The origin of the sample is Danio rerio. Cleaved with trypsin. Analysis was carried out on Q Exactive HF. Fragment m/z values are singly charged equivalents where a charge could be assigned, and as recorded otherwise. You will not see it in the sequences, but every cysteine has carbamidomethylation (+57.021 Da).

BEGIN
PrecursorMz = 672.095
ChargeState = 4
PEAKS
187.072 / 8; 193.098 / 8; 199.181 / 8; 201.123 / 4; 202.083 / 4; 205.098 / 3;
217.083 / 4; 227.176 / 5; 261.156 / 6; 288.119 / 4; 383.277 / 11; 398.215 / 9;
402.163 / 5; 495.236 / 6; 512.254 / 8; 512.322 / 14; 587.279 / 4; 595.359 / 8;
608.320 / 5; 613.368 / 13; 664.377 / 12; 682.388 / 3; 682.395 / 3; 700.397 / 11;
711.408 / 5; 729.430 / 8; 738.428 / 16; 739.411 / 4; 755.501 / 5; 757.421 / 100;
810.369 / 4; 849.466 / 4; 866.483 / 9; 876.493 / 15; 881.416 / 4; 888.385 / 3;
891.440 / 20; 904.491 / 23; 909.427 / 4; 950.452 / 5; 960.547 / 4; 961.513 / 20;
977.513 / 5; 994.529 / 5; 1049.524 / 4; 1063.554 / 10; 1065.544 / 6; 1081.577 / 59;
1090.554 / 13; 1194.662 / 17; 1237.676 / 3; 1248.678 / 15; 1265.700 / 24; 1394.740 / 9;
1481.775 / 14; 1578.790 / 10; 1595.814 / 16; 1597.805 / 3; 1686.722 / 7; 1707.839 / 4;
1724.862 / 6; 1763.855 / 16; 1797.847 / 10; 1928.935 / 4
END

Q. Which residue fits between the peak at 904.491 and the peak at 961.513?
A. With a residue mass of 57.021, glycine (G) matches the gap of 57.022.

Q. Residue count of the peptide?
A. Number of residues: 24.

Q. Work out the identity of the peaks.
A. {"internal GE": 187.072, "internal LI-CO": 199.181, "internal IS": 201.123, "internal NS": 202.083, "internal GF": 205.098, "internal SE": 217.083, "internal LI": 227.176, "y(2)": 261.156, "internal SEA": 288.119, "b(3)": 383.277, "y(3)": 398.215, "internal NSEA": 402.163, "y(4)-NH3": 495.236, "y(4)": 512.254, "b(4)": 512.322, "b(5)-H2O": 595.359, "y(5)-NH3": 608.320, "b(5)": 613.368, "b(6)-H2O": 682.388, "b(6)": 700.397, "a(7)": 729.430, "y(6)": 738.428, "b(7)-H2O": 739.411, "b(7)": 757.421, "y(7)-NH3": 849.466, "y(7)": 866.483, "a(8)": 876.493, "y(16)^2+": 891.440, "b(8)": 904.491, "b(9)": 961.513, "y(8)-NH3": 977.513, "y(9)": 1081.577, "b(10)": 1090.554, "y(10)": 1194.662, "y(11)-NH3": 1248.678, "y(11)": 1265.700, "y(12)": 1394.740, "y(13)": 1481.775, "y(14)-NH3": 1578.790, "y(14)": 1595.814, "y(15)-NH3": 1707.839, "y(15)": 1724.862, "y(16)-H2O": 1763.855, "y(17)": 1928.935}

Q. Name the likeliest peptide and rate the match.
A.
- RLIETSGFGENSEAISQQILNHNK (prob. 99%)